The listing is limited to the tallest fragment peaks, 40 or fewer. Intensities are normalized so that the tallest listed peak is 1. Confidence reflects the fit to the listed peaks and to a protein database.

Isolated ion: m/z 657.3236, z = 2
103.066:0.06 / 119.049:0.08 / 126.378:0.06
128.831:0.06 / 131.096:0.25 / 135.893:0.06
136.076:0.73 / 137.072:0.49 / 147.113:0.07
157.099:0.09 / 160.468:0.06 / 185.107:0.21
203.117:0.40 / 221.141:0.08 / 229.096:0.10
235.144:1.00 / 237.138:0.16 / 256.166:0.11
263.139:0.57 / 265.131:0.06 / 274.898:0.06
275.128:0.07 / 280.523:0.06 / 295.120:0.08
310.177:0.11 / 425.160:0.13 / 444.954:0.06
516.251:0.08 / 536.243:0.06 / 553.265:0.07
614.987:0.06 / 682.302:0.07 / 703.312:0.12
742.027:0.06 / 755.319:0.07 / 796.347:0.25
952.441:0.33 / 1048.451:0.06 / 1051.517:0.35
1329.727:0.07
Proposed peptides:
* YVVGVNEQDYK 0.99
Formula: C59H88N14O20 | Mass error: +2.1 ppm | Matched intensity: 55% | Bond coverage: 7 of 10 | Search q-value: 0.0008 | Termini: one end was not made by the enzyme
Ion assignments: 147.113 [y1], 310.177 [y2], 553.265 [y4], 682.302 [y5], 796.347 [y6], 952.441 [y8], 1051.517 [y9], 263.139 [b2], 536.243 [y4-NH3], 235.144 [a2], 157.099 [internal VG], 256.166 [internal VVG], 136.076 [immonium Y]

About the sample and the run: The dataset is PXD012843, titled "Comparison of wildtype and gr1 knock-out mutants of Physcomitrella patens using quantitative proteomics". The sample was prepared from Physcomitrium patens. 15N metabolic labelling of protonema, mill homogenisation, SDS extraction, FASP tryptic digestion; nanoLC C18 50 cm gradient on Q Exactive Plus, positive mode, top-12 HCD data-dependent acquisition. Sample details: material: protonema; treatment: low light; mixed genotypes: wild type background (plastid roGFP2 sensor line) and gr1 knockout. Digestion: trypsin. Fragmentation was carried out by HCD.